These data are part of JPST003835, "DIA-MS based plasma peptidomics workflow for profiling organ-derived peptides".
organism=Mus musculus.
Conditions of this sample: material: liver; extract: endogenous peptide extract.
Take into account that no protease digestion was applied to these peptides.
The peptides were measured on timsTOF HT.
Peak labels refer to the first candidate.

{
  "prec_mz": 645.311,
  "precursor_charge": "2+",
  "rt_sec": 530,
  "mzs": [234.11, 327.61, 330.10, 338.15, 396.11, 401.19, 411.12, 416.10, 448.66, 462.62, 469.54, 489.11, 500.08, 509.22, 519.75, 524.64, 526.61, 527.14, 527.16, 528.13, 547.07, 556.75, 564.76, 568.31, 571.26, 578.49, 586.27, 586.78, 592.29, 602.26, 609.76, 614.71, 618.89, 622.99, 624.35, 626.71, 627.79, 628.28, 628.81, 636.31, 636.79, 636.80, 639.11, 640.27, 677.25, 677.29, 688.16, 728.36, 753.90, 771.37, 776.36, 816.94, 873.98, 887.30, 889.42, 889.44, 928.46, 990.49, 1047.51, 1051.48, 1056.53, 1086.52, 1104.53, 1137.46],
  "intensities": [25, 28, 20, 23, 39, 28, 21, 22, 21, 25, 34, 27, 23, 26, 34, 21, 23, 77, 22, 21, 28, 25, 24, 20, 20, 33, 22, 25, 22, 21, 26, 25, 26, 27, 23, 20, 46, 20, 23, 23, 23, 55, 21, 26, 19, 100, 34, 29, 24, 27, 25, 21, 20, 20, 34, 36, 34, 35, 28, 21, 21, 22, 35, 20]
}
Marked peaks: 519.75 [b_11-H2O²⁺], 636.31 [parent-H2O²⁺], 636.79 [parent-NH3²⁺], 677.29 [y_6], 728.36 [b_8], 776.36 [y_7], 889.44 [y_8], 990.49 [y_9], 1047.51 [y_10], 1056.53 [b_11], 1086.52 [y_11-H2O], 1104.53 [y_11]
Candidate: GQGGTLVDRGDNT
Match confidence: very high
Modifications: none
Molecular formula: C50H84N18O22
Intensity explained: 23%
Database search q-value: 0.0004
Protein match: Sterol carrier protein 2 (Scp2, P32020)
Residues: 325-337